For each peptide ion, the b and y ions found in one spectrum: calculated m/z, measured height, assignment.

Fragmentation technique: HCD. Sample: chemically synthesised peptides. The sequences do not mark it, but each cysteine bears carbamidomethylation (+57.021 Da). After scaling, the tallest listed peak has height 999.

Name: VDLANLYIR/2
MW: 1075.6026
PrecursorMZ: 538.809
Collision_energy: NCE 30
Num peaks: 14
175.119 140 y1+
215.103 420 b2+
288.203 90 y2+
328.187 240 b3+
399.224 30 b4+
431.761 50 y7++
451.266 390 y3+
513.267 20 b5+
564.350 270 y4+
626.351 20 b6+
678.393 929 y5+
749.430 999 y6+
862.515 729 y7+
977.541 609 y8+

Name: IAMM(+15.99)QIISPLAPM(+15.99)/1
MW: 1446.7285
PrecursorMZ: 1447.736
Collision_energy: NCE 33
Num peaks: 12
166.053 70 y1+
185.128 20 b2+
263.106 999 y2+
316.169 70 b3+
334.143 170 y3+
463.204 120 b4+
544.280 180 y5+
591.263 440 b5+
631.312 40 y6+
704.347 280 b6+
817.431 50 b7+
904.463 30 b8+

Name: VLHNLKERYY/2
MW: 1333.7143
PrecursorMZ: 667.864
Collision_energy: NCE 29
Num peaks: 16
182.081 60 y1+
213.160 30 b2+
345.145 30 y2+
350.219 220 b3+
464.262 90 b4+
493.259 40 y7++
495.796 40 b8++
501.246 60 y3+
561.788 999 y8++
577.346 100 b5+
618.330 240 y9++
630.288 80 y4+
758.383 180 y5+
871.467 190 y6+
985.510 420 y7+
1122.569 130 y8+

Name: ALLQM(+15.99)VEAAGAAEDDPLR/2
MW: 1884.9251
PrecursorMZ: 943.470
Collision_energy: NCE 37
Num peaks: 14
175.119 180 y1+
185.128 150 b2+
298.213 50 b3+
385.256 999 y3+
500.283 130 y4+
573.307 30 b5+
615.310 40 y5+
815.389 50 y7+
886.427 30 y8+
943.448 240 y9+
1014.485 180 y10+
1085.522 240 y11+
1214.565 210 y12+
1313.633 130 y13+

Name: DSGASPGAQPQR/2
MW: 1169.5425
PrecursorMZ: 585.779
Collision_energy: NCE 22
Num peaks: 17
175.119 10 y1+
260.088 80 b3+
331.125 220 b4+
377.204 280 y7++
400.230 210 y3+
418.157 440 b5+
420.720 190 y8++
484.749 70 y10++
528.289 90 y4+
643.268 50 b8+
656.347 60 y6+
753.400 999 y7+
771.327 110 b9+
840.432 320 y8+
911.469 20 y9+
968.491 10 y10+
996.438 10 b11+

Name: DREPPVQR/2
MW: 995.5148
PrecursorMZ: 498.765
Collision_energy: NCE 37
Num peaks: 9
175.119 490 y1+
272.135 130 b2+
298.679 130 y5++
401.178 240 b3+
441.251 969 y7++
498.231 100 b4+
596.352 999 y5+
694.352 280 b6+
725.394 230 y6+

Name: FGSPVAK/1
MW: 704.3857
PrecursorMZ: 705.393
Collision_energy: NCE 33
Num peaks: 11
147.113 70 y1+
205.097 80 b2+
218.150 440 y2+
292.129 190 b3+
317.218 50 y3+
389.182 140 b4+
414.271 999 y4+
488.250 240 b5+
501.303 190 y5+
558.325 100 y6+
559.287 170 b6+

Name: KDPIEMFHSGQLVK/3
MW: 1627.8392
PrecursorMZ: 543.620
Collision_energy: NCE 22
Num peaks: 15
147.113 91 y1+
244.129 182 b2+
384.722 91 y7++
499.742 130 b8++
523.776 65 y9++
583.309 26 b5+
588.298 26 y10++
631.377 130 y6+
635.798 13 b11++
692.340 104 b12++
693.366 999 y12++
741.874 130 b13++
750.879 700 y13++
768.436 78 y7+
861.417 52 b7+

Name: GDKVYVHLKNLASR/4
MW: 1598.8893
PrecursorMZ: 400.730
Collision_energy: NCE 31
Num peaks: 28
167.098 10 y3++
173.056 60 b2+
175.119 200 y1+
223.640 30 y4++
262.151 739 y2+
301.151 80 b3+
313.523 60 y8+++
333.188 999 y3+
344.709 40 y6++
385.549 30 b10+++
400.219 340 b4+
446.272 350 y4+
469.780 290 y8++
476.621 30 y12+++
519.314 70 y9++
520.798 50 b9++
560.315 240 y5+
563.282 140 b5+
577.819 50 b10++
600.846 110 y10++
634.362 40 b11++
650.380 50 y11++
662.351 80 b6+
688.410 210 y6+
799.410 40 b7+
801.494 130 y7+
912.494 20 b8+
938.553 30 y8+

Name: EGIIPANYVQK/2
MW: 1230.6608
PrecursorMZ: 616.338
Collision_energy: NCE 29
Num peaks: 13
147.113 20 y1+
187.071 180 b2+
275.171 30 y2+
300.155 460 b3+
374.240 30 y3+
410.222 250 y7++
413.239 30 b4+
466.764 40 y8++
537.303 30 y4+
651.346 40 y5+
722.383 50 y6+
819.436 999 y7+
932.520 110 y8+

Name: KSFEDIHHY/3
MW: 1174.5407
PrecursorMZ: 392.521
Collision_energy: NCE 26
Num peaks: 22
182.081 230 y1+
216.134 20 b2+
228.603 120 y3++
246.626 10 b4++
285.145 999 y4++
319.140 400 y2+
342.659 90 y5++
363.203 70 b3+
407.180 90 y6++
429.211 30 b7++
456.199 779 y3+
480.714 320 y7++
492.245 60 b4+
497.741 70 b8++
524.230 729 y8++
569.283 150 y4+
607.272 480 b5+
684.310 350 y5+
720.356 20 b6+
813.353 490 y6+
857.415 130 b7+
960.421 10 y7+